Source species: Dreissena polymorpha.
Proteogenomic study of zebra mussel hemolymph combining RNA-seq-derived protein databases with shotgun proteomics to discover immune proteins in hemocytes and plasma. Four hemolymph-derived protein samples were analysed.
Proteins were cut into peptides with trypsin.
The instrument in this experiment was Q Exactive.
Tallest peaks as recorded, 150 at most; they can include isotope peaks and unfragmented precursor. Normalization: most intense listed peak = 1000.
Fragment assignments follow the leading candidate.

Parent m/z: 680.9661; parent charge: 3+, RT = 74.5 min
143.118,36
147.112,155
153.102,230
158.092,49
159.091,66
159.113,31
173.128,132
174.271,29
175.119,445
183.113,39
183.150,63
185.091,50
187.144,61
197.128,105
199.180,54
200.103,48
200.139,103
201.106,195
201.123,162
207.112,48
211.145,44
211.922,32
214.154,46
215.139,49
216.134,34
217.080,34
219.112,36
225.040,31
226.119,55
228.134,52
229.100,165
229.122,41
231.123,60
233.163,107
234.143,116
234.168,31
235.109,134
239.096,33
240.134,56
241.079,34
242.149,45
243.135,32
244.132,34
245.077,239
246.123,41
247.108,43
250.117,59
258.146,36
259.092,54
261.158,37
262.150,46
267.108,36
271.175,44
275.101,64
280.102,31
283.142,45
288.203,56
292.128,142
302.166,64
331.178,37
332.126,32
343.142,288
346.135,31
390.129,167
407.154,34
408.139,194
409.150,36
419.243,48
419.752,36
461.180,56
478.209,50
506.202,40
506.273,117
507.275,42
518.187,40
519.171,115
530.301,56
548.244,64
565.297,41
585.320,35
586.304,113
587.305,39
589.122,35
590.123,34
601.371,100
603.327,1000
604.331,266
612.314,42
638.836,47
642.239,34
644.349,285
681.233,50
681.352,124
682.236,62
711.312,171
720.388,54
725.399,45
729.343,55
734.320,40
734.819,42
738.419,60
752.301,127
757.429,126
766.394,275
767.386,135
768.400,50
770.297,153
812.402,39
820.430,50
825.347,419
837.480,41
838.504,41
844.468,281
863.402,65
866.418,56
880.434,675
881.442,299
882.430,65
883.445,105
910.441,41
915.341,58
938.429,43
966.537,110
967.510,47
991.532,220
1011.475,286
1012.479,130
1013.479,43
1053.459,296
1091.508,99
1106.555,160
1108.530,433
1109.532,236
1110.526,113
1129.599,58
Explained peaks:
mz,ion
175.119,y1
288.203,y2
419.243,y3
506.273,y4
603.327,y5
302.166,y5 2+
766.394,y6
880.434,y7
1011.475,y8
1108.530,y9
292.128,b2
407.154,b3
770.297,b6
158.092,y1-NH3
271.175,y2-NH3
585.320,y5-H2O
586.304,y5-NH3
863.402,y7-NH3
1091.508,y9-NH3
275.101,b2-NH3
390.129,b3-NH3
518.187,b4-H2O
519.171,b4-NH3
915.341,b7-H2O
343.142,internal PMN
408.139,internal YDE
409.150,internal MNY
507.275,y4 isotope
587.305,y5-NH3 isotope
604.331,y5 isotope
881.442,y7 isotope
1012.479,y8 isotope
1013.479,y8 2nd isotope
1109.532,y9 isotope
1110.526,y9 2nd isotope
Suggested sequence: QYDEYAYPMNYPSMLR 0.99
Modified residues: none | Elemental formula: C92H129N21O28S2 | Precursor mass error: +0.4 ppm | Bond coverage: 12 of 15 | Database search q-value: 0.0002 | Taxon: Dreissena polymorpha | Observed mass: 2039.876 Da | Residues the ladder does not order: Q1-Y2, E4-A6